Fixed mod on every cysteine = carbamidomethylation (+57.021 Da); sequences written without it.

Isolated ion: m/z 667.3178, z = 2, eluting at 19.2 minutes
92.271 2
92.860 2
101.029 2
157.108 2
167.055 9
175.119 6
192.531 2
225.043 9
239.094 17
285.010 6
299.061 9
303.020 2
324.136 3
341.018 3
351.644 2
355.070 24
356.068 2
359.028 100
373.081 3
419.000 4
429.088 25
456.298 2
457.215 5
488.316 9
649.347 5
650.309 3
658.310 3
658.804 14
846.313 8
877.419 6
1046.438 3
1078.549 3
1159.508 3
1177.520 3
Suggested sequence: RQGDNCDSIIR
Conf.: 99%
Modifications: only the fixed ones
Elemental formula: C51H88N20O20S
Calculated mass: 1332.6204 Da
Precursor error: +0.4 ppm
Protein: Leucine--tRNA ligase, cytoplasmic (LARS1, Q9P2J5)
Position in protein: 1088-1098
Peptide ends: one end was not made by the enzyme
Assignments:
  175.119 y_1
  488.316 y_4
  877.419 y_7
  1177.520 y_10
  457.215 b_4
  846.313 b_7
  1046.438 b_9
  1159.508 b_10
  157.108 y_1-18
  658.310 p-18^2+
  658.804 p-17^2+

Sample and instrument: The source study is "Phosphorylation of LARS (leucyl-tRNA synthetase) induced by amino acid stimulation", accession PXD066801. Derived from Homo sapiens. The sample: strain: HEK293T; material: cells; genotype: overexpression of FLAG-tagged LARS; extract: anti-FLAG affinity purification, in-gel digest of LARS band. Protein digestion was performed with trypsin. Run on Orbitrap Eclipse.